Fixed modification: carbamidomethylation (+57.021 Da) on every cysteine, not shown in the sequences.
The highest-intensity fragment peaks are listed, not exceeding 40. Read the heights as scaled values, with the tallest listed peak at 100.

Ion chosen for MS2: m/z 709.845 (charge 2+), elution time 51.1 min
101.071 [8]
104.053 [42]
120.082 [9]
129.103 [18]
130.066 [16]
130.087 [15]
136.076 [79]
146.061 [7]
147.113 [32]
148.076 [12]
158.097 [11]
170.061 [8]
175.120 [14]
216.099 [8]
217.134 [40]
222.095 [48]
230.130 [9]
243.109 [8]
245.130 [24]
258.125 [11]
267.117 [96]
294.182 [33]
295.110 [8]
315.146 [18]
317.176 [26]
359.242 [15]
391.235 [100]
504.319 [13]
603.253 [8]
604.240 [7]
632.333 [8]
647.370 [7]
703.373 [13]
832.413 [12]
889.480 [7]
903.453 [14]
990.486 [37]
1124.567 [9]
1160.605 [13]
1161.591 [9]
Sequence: MYGGQNTYIPFK
Match probability: 90%
Modifications: none | Elemental formula: C66H95N15O18S | Cleavages seen: 5 of 11 | Observed mass: 1417.675 Da | Order not fixed by the main ion series: M1-Y2, G3-Y8
What each peak is: 391.235 -> y_3, 267.117 -> a_2, 136.076 -> Y immonium, 104.053 -> M immonium, 217.134 -> PF-CO internal, 294.182 -> y_2, 147.113 -> y_1, 245.130 -> PF internal, 129.103 -> y_1-H2O, 130.087 -> y_1-NH3, 504.319 -> y_4, 120.082 -> F immonium, 1124.567 -> y_10, 295.110 -> b_2, 243.109 -> QN internal, 101.071 -> Q immonium, 216.099 -> NT internal

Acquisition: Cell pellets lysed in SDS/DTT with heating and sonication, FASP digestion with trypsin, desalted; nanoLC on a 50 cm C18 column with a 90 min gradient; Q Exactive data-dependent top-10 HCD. The sample: organism: Treponema sp. T19; material: cell pellet. Protein cleavage by trypsin. Spectra were acquired on Q Exactive.